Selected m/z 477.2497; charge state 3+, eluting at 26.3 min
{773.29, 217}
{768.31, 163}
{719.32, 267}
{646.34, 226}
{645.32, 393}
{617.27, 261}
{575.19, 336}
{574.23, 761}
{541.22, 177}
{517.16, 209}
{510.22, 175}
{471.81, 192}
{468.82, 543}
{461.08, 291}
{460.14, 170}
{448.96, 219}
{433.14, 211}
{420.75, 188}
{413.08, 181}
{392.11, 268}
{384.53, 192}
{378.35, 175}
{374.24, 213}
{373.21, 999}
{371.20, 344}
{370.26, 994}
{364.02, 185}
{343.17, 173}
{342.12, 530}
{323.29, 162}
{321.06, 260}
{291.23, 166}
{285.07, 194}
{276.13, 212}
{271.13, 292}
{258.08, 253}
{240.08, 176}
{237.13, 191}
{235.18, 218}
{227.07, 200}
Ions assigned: [(276.13, "y(2)"), (373.21, "y(3)"), (510.22, "y(4)"), (271.13, "b(2)"), (370.26, "b(3)"), (574.23, "b(5)"), (645.32, "b(6)"), (323.29, "b(6)^2+"), (773.29, "b(7)"), (258.08, "y(2)-H2O"), (768.31, "y(6)-NH3"), (378.35, "b(7)-H2O^2+"), (342.12, "a(3)"), (371.20, "b(3) isotope"), (374.24, "y(3) isotope"), (575.19, "b(5) isotope")]
Sequence: RNVFGAQFHPEK, probability 99%
Mods: none
Monoisotopic mass: 1428.7262 Da
Precursor mass error: +0.7 ppm
Backbone bonds with an ion: 8 of 11
Source protein: Imidazole glycerol phosphate synthase subunit HisH (hisH, O34565)
Species: Bacillus subtilis
Precursor neutral mass: 1428.727 Da
Order not shown by the fragments: R1-N2, F4-G5, E11-K12

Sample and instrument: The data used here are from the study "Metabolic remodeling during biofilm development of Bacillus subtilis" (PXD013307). The sample was taken from Bacillus subtilis subsp. subtilis NCIB 3610 = ATCC 6051 = DSM 10. The digesting enzyme was trypsin. The peptide ions were fragmented by HCD. Low-resolution MS/MS; allow 0.5 m/z on fragment masses.